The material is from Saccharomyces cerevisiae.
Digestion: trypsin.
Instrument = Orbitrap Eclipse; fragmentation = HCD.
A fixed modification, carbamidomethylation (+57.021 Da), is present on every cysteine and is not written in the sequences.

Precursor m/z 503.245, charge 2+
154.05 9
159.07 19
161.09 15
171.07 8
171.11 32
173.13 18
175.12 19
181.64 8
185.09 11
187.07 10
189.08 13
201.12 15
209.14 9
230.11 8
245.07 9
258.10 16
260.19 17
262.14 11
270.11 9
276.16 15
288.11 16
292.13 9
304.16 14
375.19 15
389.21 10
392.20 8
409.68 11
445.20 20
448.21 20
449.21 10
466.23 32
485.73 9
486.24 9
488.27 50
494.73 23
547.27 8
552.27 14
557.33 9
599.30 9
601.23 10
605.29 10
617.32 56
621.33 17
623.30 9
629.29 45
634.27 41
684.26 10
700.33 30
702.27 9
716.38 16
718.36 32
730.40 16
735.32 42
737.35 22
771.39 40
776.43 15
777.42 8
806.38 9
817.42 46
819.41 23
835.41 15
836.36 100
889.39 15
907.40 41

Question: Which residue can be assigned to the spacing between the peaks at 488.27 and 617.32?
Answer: Observed difference: 129.05. Matching residue: glutamate (E). Residue mass: 129.04.

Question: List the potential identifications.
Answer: DATTEVVDR, 99%

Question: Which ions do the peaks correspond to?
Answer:
a2: 159.07
y1: 175.12
b2: 187.07
b3-18: 270.11
b3: 288.11
y3: 389.21
y4: 488.27
y5-18: 599.30
y5: 617.32
y6: 718.36
y7: 819.41
Likely interfering peptide: VATTGEWDK, 2+, precursor 503.74. Ions: b2 171.11, y2 262.14, y3 448.21, y5 634.27, y6 735.32, y7 836.36, y8 907.40